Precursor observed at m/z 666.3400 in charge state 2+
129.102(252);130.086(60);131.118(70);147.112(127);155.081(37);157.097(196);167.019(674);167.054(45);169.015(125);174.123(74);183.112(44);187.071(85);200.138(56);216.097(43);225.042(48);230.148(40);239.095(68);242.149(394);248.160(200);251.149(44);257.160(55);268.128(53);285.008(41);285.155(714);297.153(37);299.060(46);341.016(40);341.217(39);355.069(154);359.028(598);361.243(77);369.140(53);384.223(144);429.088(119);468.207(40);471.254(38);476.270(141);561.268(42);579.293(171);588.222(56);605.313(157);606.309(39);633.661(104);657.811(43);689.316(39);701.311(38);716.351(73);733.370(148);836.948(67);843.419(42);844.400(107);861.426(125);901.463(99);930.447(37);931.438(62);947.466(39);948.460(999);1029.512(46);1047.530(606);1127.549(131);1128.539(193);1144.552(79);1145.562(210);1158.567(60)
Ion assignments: [(147.112, "y1"), (248.160, "y2"), (361.243, "y3"), (476.270, "y4"), (605.313, "y5"), (733.370, "y6"), (861.426, "y7"), (948.460, "y8"), (1047.530, "y9"), (157.097, "b1"), (285.155, "b2"), (384.223, "b3"), (471.254, "b4"), (130.086, "y1-17"), (230.148, "y2-18"), (843.419, "y7-18"), (844.400, "y7-17"), (930.447, "y8-18"), (931.438, "y8-17"), (1029.512, "y9-18"), (1158.567, "y10-17"), (579.293, "y10-18^2"), (268.128, "b2-17"), (129.102, "a1"), (257.160, "a2"), (216.097, "int. SQ")]
Suggested sequence: [Carbamyl]-LQVSQQEDITK (prob. 0.99)
Elemental formula: C55H94N16O22
Mass error: -5.6 ppm
Share of listed intensity explained: 53%
Neutral mass: 1330.665 Da

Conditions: The sample was obtained from Homo sapiens. Digested with trypsin. For these spectra the fragmentation method was HCD.